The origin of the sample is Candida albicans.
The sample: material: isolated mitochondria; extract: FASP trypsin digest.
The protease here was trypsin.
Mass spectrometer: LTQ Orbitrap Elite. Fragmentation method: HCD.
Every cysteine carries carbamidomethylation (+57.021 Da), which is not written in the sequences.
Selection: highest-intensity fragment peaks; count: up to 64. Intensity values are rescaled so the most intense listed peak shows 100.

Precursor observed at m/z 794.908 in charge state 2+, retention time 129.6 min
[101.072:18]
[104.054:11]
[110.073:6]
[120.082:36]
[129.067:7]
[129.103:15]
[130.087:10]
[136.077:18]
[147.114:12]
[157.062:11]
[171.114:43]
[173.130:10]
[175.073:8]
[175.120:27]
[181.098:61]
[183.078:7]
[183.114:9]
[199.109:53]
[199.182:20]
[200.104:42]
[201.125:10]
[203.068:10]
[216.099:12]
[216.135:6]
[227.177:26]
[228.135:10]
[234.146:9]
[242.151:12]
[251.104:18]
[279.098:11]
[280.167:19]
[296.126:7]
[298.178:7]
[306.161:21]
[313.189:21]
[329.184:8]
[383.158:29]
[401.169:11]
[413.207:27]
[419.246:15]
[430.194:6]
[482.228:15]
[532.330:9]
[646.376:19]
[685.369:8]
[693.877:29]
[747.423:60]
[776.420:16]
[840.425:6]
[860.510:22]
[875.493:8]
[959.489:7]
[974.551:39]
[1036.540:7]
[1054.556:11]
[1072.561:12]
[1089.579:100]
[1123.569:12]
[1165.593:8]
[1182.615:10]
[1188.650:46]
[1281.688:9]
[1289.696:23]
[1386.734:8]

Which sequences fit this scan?
#1 SDPTVDNLTNLIMR, probability 99%

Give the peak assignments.
175.120 y1 | 306.161 y2 | 419.246 y3 | 532.330 y4 | 646.376 y5 | 747.423 y6 | 860.510 y7 | 974.551 y8 | 1089.579 y9 | 1188.650 y10 | 1289.696 y11 | 693.877 y12++ | 203.068 b2 | 401.169 b4 | 1072.561 y9-NH3 | 685.369 y12-NH3++ | 383.158 b4-H2O | 482.228 b5-H2O | 175.073 a2 | 171.114 internal PT-CO | 173.130 internal TV-CO | 181.098 internal PT-H2O | 183.114 internal TV-H2O | 199.109 internal PT | 199.182 internal LI-CO | 201.125 internal TV | 216.099 internal TN | 227.177 internal LI | 228.135 internal NL | 280.167 internal PTV-H2O | 298.178 internal PTV | 329.184 internal NLT | 413.207 internal DPTV | 430.194 internal TVDN | 104.054 imm(M)